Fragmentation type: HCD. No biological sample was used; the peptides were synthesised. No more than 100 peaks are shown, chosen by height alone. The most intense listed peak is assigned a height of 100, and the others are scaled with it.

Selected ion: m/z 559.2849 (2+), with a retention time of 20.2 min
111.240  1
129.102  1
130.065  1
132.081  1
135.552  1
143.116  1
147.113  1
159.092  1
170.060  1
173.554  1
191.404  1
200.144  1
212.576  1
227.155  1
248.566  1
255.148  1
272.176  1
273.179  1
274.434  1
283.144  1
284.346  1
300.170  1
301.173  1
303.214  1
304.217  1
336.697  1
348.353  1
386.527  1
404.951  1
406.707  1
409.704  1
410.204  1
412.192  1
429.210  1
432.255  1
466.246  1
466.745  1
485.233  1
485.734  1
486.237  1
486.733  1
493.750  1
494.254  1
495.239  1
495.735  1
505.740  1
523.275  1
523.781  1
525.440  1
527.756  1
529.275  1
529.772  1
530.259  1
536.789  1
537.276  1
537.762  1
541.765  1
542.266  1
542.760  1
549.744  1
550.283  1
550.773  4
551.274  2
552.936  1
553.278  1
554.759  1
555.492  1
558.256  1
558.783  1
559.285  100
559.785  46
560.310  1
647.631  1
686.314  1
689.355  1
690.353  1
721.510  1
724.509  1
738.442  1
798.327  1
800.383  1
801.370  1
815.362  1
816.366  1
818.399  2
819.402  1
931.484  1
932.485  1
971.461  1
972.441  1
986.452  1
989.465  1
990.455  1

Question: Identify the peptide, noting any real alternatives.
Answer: WLEEQERK (confidence 0.98)

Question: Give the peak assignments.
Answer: {"147.11": "y1 +K", "303.21": "y2 +R", "432.26": "y3 +E", "689.36": "y5 +EQ", "818.40": "y6 +E", "409.70": "y6++", "931.48": "y7 +L", "466.25": "y7++", "300.17": "b2 +WL", "429.21": "b3 +E", "686.31": "b5 +EQ", "815.36": "b6 +E", "971.46": "b7 +R", "486.24": "b7++", "129.10": "y1-H2O", "800.38": "y6-H2O", "801.37": "y6-NH3", "798.33": "b6-NH3", "272.18": "a2", "550.28": "prec-H2O++", "550.77": "prec-NH3++", "559.29": "prec++", "159.09": "imm W", "273.18": "a2 M+1", "301.17": "b2 M+1", "304.22": "y2 M+1", "410.20": "y6++ M+1", "466.75": "y7++ M+1", "551.27": "prec-NH3++ M+1", "559.79": "prec++ M+1", "690.35": "y5 M+1", "816.37": "b6 M+1", "819.40": "y6 M+1", "932.49": "y7 M+1"}

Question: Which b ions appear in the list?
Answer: b2, b3, b5, b6 and b7.

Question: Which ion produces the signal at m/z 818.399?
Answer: Assignment for m/z 818.399: y6, i.e. the last 6 residues (EEQERK), charge 1+.

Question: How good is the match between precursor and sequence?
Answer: Calculation gives m/z 559.2855, hence an error of -1.0 ppm.

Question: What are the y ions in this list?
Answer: y1, y2, y3, y5, y6 and y7.